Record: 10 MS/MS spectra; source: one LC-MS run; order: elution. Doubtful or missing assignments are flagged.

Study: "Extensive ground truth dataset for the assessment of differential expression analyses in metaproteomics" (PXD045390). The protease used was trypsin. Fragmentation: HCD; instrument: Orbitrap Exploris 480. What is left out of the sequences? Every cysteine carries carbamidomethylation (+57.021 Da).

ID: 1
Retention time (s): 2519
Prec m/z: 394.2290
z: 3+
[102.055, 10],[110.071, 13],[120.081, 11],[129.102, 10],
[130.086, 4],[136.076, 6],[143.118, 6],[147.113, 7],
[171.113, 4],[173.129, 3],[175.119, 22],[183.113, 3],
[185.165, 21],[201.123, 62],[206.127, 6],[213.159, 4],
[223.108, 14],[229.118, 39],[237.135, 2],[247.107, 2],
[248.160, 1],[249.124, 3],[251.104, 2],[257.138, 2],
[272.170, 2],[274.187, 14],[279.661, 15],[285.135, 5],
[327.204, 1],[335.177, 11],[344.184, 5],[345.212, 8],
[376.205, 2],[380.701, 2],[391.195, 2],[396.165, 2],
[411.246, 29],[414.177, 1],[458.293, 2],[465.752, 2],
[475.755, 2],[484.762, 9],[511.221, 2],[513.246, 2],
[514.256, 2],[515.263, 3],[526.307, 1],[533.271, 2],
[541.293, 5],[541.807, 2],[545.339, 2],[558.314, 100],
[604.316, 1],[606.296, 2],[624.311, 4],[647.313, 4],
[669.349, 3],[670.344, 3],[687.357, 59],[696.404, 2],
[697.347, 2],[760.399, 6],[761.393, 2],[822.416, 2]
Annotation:
* 185.165 = a2
* 110.071 = immonium H
* 129.102 = y1-H2O
* 484.762 = y9++
* 345.212 = y3
* 147.113 = y1
* 541.293 = y10++
* 130.086 = y1-NH3
* 213.159 = b2
* 458.293 = y4
* 696.404 = y6
* 475.755 = y9-H2O++
* 248.160 = y2
* 327.204 = y3-H2O
* 604.316 = b6-H2O
Assignment: VIGTNHTLPTK, 90%

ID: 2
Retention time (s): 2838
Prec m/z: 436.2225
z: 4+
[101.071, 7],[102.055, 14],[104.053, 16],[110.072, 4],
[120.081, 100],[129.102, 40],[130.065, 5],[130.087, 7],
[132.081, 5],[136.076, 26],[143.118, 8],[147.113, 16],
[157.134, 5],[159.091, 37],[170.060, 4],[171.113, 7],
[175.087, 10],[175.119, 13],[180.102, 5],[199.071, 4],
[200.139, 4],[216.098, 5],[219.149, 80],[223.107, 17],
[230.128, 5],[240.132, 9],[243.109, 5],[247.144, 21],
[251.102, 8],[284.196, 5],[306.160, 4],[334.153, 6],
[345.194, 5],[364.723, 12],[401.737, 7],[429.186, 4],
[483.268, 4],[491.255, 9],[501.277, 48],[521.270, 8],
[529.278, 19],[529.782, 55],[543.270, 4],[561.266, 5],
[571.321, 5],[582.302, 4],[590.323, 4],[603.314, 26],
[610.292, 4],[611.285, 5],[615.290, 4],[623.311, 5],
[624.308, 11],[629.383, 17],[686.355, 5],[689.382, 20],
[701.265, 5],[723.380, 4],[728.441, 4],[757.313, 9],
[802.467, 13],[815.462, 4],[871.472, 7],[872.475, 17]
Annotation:
* 129.102 = y1-H2O
* 136.076 = immonium Y
* 689.382 = y6
* 104.053 = immonium M
* 147.113 = y1
* 102.055 = immonium E
* 802.467 = y7
* 401.737 = y7++
* 130.087 = y1-NH3
* 345.194 = y6++
* 561.266 = b5
* 483.268 = y8++
* 582.302 = y10-H2O++
Assignment: MKETAESYLGEKVEK, 90%

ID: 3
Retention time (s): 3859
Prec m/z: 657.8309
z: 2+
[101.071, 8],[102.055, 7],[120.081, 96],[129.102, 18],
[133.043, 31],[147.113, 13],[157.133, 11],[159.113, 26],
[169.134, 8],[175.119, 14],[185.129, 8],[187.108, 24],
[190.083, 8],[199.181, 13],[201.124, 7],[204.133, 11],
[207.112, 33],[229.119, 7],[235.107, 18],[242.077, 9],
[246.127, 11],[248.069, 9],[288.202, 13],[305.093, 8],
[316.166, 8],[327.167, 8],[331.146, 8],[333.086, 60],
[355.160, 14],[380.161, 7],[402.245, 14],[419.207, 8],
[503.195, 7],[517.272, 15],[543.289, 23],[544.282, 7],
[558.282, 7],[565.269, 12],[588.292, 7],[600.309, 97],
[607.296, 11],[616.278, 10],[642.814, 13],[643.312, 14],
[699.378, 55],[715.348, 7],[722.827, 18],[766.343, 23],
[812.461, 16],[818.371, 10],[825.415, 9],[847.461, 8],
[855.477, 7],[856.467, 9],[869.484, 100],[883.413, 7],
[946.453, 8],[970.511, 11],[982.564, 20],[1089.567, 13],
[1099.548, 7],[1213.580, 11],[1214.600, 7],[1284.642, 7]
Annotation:
* 869.484 = y10
* 600.309 = y7
* 333.086 = b3
* 699.378 = y8
* 133.043 = immonium C(cam)
* 187.108 = y2-NH3
* 543.289 = y6
* 982.564 = y11
* 129.102 = y1-H2O
* 812.461 = y9
* 147.113 = y1
* 204.133 = y2
* 616.278 = b6
* 331.146 = CIG internal
* 305.093 = a3
* 503.195 = b5
* 715.348 = b7
Assignment: GDCIGLVGPNGAGK, 99%

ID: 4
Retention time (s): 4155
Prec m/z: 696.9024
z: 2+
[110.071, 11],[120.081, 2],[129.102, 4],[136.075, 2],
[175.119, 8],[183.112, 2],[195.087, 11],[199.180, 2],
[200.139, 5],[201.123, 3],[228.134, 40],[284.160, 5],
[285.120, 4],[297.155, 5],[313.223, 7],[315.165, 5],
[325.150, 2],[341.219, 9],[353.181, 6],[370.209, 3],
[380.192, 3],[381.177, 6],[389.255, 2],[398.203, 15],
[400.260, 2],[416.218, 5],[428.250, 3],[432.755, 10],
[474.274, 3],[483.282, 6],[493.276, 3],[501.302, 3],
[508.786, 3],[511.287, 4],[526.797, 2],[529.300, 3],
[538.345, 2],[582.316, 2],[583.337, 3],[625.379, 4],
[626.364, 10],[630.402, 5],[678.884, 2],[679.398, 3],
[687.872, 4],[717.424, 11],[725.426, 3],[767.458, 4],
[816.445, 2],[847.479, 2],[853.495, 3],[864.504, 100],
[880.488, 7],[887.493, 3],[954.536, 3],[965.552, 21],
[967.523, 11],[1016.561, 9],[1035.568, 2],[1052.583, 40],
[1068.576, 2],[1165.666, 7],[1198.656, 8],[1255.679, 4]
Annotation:
* 864.504 = y8
* 228.134 = b3
* 1052.583 = y10
* 965.552 = y9
* 110.071 = immonium H
* 432.755 = y8++
* 341.219 = b4
* 175.119 = y1
* 1165.666 = y11
* 313.223 = a4
* 483.282 = y9++
* 200.139 = a3
* 511.287 = b6-H2O
* 625.379 = y5
* 767.458 = y7
* 474.274 = y9-H2O++
* 428.250 = b5
* 201.123 = LS internal
* 583.337 = y11++
* 501.302 = a6
* 529.300 = b6
* 538.345 = y4
* 847.479 = y8-NH3
* 183.112 = LS-H2O internal
* 526.797 = y10++
Assignment: GGILSTPAASHIIR, 99%
Further peaks fit a co-eluting peptide: HGPFTQVPLPGSR, 2+, precursor 696.87. Ions: b2 195.087, y6 626.364, y7 725.426, y9 954.536, y11 1198.656, y12 1255.679

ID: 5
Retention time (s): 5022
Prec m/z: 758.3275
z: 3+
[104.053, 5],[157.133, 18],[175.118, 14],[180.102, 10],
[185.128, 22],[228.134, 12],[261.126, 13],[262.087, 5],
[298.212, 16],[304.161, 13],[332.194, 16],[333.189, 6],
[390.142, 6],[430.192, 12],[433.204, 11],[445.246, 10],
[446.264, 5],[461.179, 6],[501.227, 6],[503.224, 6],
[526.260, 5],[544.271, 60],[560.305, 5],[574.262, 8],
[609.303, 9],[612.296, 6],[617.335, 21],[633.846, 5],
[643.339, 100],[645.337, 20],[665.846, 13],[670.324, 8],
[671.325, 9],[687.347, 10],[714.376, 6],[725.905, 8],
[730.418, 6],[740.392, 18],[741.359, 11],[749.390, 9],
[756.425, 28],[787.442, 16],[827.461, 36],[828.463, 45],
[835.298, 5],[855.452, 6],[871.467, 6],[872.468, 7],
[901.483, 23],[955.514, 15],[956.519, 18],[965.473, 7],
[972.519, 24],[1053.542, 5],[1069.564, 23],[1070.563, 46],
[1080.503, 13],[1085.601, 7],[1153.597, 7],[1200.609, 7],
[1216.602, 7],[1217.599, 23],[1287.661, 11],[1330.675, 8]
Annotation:
* 1080.503 = y10
* 965.473 = y9
* 104.053 = immonium M
* 835.298 = b8
Assignment: EGICGSCAMNIDGTNTLACTK, 60%
Further peaks fit a co-eluting peptide: AIIM(+15.99)NQALPIEER, 2+, precursor 757.40. Ions: y1 175.118, b2 185.128, b3 298.212, y2 304.161, y3 433.204, b4 445.246, y5 643.339, b6 687.347, y6 756.425, y7 827.461, b8 871.467, y9 1069.564, y10 1216.602

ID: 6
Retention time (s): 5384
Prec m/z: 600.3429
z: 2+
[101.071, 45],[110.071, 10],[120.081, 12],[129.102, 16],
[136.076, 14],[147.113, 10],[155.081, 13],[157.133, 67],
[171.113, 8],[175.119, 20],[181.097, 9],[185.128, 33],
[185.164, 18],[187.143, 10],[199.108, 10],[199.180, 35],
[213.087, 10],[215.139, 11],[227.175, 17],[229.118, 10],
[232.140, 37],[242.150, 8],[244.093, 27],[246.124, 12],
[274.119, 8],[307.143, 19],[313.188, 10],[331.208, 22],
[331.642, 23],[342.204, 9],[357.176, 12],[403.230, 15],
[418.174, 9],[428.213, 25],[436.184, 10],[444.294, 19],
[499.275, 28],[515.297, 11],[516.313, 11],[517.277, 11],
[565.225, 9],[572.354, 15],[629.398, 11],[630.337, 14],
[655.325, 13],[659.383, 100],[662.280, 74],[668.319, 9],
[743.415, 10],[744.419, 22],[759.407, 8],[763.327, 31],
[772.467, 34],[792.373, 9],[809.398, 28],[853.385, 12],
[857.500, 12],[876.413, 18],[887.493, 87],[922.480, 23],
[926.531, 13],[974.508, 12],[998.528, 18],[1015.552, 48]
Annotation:
* 659.383 = y6
* 887.493 = y8
* 157.133 = a2
* 1015.552 = y9
* 101.071 = immonium Q
* 232.140 = y2
* 772.467 = y7
* 185.128 = b2
* 499.275 = y9-H2O++
* 244.093 = QD internal
* 428.213 = b4
* 331.208 = y3
* 175.119 = y1
* 444.294 = y4
* 998.528 = y9-NH3
* 572.354 = y5
* 357.176 = LQD internal
* 313.188 = b3
* 229.118 = DI internal
* 242.150 = LQ internal
Assignment: ALQDISQLVGR, 99%

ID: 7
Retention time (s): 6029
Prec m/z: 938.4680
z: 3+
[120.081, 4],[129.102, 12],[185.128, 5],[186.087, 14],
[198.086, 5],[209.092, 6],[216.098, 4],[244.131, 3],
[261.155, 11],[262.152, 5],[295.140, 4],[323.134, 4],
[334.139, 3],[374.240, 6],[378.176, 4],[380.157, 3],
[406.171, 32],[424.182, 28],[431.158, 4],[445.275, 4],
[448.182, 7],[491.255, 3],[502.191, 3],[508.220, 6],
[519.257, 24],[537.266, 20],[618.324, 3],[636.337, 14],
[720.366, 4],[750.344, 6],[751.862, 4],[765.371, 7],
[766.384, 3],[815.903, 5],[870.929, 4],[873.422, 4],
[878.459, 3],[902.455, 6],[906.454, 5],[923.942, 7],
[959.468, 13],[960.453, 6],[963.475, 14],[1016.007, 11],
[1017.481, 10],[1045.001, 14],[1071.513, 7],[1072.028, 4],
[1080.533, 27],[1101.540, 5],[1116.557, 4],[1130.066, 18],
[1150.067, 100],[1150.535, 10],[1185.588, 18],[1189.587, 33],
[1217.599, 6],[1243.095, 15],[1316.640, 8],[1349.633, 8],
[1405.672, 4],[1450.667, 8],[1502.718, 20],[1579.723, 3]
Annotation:
* 424.182 = b5-H2O
* 1080.533 = y21++
* 1502.718 = y15
* 537.266 = b6-H2O
* 1130.066 = y22++
* 636.337 = b7-H2O
* 959.468 = y19++
* 129.102 = y1-H2O
* 1016.007 = y20++
* 261.155 = y3
* 1017.481 = y10
* 923.942 = y18++
* 1071.513 = y21-H2O++
* 765.371 = b8-H2O
* 209.092 = b2-H2O
* 374.240 = y4
* 902.455 = y9
* 1217.599 = y12
* 815.903 = y16++
* 198.086 = GGT-H2O internal
* 323.134 = b4-H2O
* 873.422 = y17++
* 1072.028 = y21-NH3++
* 445.275 = y5
* 751.862 = y15++
* 1116.557 = y11
* 1405.672 = y14
* 216.098 = GGT internal
* 878.459 = b9-H2O
* 244.131 = y3-NH3
Assignment: EPGGTLVELATDKPGMTVDEEQAALGGK, 99%
Further peaks fit a co-eluting peptide: LAIETCPEGSVLVMDSR, 2+, precursor 938.96. Ions: b2 185.128, y2 262.152, y4 508.220, y6 720.366, y11 1189.587, y13 1450.667

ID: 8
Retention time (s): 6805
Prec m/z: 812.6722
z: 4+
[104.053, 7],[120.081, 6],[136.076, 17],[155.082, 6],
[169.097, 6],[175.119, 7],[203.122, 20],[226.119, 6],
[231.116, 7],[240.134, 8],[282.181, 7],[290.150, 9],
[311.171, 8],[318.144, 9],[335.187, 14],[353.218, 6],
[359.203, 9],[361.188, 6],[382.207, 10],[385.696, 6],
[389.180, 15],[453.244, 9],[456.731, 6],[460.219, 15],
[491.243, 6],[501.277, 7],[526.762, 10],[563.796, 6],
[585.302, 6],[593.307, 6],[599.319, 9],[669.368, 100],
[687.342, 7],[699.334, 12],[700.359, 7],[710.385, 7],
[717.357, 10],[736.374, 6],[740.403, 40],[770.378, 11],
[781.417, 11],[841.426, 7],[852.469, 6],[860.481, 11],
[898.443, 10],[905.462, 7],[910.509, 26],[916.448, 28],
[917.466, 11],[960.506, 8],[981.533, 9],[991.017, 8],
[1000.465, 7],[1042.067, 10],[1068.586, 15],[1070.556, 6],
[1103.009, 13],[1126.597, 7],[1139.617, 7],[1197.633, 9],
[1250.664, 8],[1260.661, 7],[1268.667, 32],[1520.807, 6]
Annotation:
* 669.368 = y7
* 740.403 = y8
* 1268.667 = b13
* 916.448 = b9
* 910.509 = y10
* 136.076 = immonium Y
* 460.219 = PGYAA internal
* 1068.586 = y12
* 389.180 = PQY internal
* 335.187 = y7++
* 382.207 = PAAAA internal
* 717.357 = b7
* 898.443 = b9-H2O
* 359.203 = y3
* 1197.633 = b12
* 318.144 = PGY internal
* 453.244 = PAAAAA internal
* 240.134 = AAP internal
* 311.171 = AAPA internal
* 1250.664 = b13-H2O
* 687.342 = PQYVQA internal
* 1126.597 = b11
* 501.277 = y5
* 1139.617 = y13
* 282.181 = API internal
* 175.119 = y1
* 1520.807 = y18
* 226.119 = PQ internal
* 155.082 = PG internal
* 169.097 = AP internal
* 353.218 = APIA internal
Assignment: AGTPQYVQAPIAAPGYAAPAAAAASAVAAPAAAPSR, 90%

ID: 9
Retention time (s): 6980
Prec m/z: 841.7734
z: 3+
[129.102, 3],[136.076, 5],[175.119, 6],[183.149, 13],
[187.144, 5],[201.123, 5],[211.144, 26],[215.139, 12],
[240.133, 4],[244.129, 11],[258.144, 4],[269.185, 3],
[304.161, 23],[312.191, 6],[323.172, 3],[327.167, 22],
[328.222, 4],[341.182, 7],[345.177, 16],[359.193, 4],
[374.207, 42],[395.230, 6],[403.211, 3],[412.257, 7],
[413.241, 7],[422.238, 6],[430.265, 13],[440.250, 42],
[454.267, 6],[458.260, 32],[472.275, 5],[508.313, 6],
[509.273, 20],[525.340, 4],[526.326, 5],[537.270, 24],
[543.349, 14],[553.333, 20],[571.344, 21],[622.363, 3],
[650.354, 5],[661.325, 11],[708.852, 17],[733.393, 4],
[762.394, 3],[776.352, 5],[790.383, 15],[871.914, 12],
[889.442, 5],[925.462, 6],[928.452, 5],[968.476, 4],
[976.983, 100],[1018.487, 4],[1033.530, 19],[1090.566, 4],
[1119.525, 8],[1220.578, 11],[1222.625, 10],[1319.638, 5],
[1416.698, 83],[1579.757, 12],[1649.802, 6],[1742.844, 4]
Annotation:
* 976.983 = y16++
* 1416.698 = y12
* 440.250 = b5-H2O
* 374.207 = PLY internal
* 458.260 = b5
* 211.144 = LP internal
* 537.270 = PLYY internal
* 304.161 = y2
* 327.167 = b4-H2O
* 571.344 = b6
* 553.333 = b6-H2O
* 1033.530 = y17++
* 708.852 = y12++
* 345.177 = b4
* 790.383 = y13++
* 543.349 = a6
* 430.265 = a5
* 183.149 = LP-CO internal
* 871.914 = y14++
* 215.139 = TL internal
* 1579.757 = y13
* 1220.578 = y10
* 244.129 = b3
* 661.325 = y5
* 1119.525 = y9
* 175.119 = y1
* 889.442 = y7
* 201.123 = VT internal
* 187.144 = TL-CO internal
* 1319.638 = y11
* 776.352 = y6
* 928.452 = y15++
* 136.076 = immonium Y
* 1018.487 = y8
* 240.133 = GVT-H2O internal
* 258.144 = GVT internal
* 733.393 = PLYYPV internal
* 968.476 = y16-NH3++
* 328.222 = TLL internal
Assignment: SGVTLLPLYYPVTTEIDKNDER, 99%

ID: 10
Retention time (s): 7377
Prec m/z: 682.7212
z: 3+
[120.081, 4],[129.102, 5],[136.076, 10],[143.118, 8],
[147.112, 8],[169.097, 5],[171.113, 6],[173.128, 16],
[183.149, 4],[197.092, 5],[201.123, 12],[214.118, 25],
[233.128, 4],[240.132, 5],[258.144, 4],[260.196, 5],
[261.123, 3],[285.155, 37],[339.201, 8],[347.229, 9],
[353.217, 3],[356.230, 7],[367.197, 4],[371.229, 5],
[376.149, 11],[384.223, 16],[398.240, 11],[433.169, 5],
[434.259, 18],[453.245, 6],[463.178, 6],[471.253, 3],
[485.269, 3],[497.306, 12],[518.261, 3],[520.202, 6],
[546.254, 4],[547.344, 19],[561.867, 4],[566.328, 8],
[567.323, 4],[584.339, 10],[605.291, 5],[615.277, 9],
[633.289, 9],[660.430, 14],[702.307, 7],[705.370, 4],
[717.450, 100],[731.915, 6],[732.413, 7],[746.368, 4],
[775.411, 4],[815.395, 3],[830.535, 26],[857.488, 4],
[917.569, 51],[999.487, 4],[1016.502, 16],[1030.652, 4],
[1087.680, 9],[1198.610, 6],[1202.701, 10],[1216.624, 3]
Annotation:
* 717.450 = y7
* 917.569 = y9
* 285.155 = b3
* 830.535 = y8
* 214.118 = b2
* 547.344 = y5
* 434.259 = y4
* 1016.502 = b10
* 173.128 = LS-CO internal
* 384.223 = b4
* 660.430 = y6
* 497.306 = b5
* 201.123 = LS internal
* 398.240 = NAVL internal
* 376.149 = PYD internal
* 136.076 = immonium Y
* 1202.701 = y12
* 584.339 = b6
* 633.289 = PYDGLS internal
* 347.229 = y3
* 1087.680 = y11
* 566.328 = b6-H2O
* 143.118 = AV-CO internal
* 147.112 = y1
* 732.413 = y14++ 13C
* 356.230 = a4
* 1198.610 = b12-H2O
* 731.915 = y14++
* 171.113 = AV internal
* 463.178 = SPYD internal
* 433.169 = PYDG internal
* 371.229 = AVLS internal
* 240.132 = GLS-H2O internal
* 260.196 = y2
* 197.092 = b2-NH3
* 129.102 = y1-H2O
* 258.144 = GLS internal
* 1030.652 = y10
* 999.487 = b10-NH3
* 233.128 = PY-CO internal
* 546.254 = PYDGL internal
* 367.197 = b4-NH3
* 1216.624 = b12
* 261.123 = PY internal
Assignment: VNAVLSPYDGLSIGIISSLK, 99%